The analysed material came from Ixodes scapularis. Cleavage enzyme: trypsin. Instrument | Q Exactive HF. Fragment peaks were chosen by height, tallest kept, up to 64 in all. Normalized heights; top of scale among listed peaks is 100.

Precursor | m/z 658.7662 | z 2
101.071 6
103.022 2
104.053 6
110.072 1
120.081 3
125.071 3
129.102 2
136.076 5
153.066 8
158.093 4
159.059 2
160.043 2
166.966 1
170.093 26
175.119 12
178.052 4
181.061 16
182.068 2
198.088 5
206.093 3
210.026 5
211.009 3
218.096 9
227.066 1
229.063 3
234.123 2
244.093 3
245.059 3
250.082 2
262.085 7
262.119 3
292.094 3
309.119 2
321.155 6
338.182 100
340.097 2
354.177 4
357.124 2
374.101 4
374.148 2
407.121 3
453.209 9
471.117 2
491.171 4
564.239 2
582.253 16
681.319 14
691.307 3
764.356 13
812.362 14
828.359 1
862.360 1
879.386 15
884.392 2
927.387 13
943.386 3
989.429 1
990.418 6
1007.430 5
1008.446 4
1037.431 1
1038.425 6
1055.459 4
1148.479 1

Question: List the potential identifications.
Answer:
* NM[Oxidation]QDMVEDYR [0.99]

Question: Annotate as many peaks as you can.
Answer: y2 at 338.182, y4 at 582.253, y6 at 812.362, y5 at 681.319, y7 at 927.387, y1 at 175.119, y3 at 453.209, b2 at 262.085, imm. M at 104.053, y2-NH3 at 321.155, y8-NH3 at 1038.425, imm. Q at 101.071, b2-CH4SO at 198.088, imm. Y at 136.076, y1-NH3 at 158.093, b2-NH3 at 245.059, internal QD at 244.093, y4-H2O at 564.239, y8-H2O at 1037.431

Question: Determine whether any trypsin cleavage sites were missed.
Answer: None.

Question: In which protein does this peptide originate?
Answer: Keratin, type II cytoskeletal 1 (KRT1, P04264, Homo sapiens), residues 258 to 267.

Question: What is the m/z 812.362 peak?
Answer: The peak at m/z 812.362 is the ion y6, which here means the last 6 residues (MVEDYR), charge 1+.

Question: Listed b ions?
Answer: b2.